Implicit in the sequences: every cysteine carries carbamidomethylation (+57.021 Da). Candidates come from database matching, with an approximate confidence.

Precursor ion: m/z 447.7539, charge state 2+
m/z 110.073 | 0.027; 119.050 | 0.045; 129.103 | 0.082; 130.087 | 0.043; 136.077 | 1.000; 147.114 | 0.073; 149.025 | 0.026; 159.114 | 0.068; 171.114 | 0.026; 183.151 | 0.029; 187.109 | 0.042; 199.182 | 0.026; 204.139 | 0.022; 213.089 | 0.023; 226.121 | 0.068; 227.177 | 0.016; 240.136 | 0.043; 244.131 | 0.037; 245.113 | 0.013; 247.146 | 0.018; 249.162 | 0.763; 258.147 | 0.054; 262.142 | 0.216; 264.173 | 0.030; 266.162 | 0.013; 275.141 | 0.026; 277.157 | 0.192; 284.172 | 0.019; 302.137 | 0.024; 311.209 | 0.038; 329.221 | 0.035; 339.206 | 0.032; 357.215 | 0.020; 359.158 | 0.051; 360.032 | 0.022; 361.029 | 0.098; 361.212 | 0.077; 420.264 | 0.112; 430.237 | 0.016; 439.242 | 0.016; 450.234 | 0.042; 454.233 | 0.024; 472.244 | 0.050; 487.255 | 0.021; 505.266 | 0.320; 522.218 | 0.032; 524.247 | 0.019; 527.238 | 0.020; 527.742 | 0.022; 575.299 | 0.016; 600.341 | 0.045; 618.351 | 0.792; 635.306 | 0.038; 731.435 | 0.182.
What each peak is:
y(1)-18: 129.103
y(1)-17: 130.087
Y immonium: 136.077
y(1): 147.114
SV-28 internal: 159.114
LG internal: 171.114
SV internal: 187.109
LL-28 internal: 199.182
LL internal: 227.177
LGS-18 internal: 240.136
y(5)-18(2+): 244.131
y(2)-17: 245.113
a(2): 249.162
LGS internal: 258.147
y(2): 262.142
b(2): 277.157
SVN[Deamidated] internal: 302.137
y(7)-18(2+): 357.215
GSVN[Deamidated] internal: 359.158
y(3): 361.212
y(4)-18: 430.237
p-17(2+): 439.242
y(5)-18: 487.255
y(5): 505.266
y(6)-18: 600.341
y(6): 618.351
y(7): 731.435
Proposed peptide: YLLGSVN[Deamidated]K
Est. probability: 0.99
PTMs: deamidation on N7 | Formula: C41H67N9O13 | Mass error: +8.3 ppm | Intensity explained: 82% | From protein: HEPACAM family member 2 (HEPACAM2, A8MVW5) | Residues: 79-86

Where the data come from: Derived from Homo sapiens. Cleaved with trypsin. Fragmentation was carried out by HCD.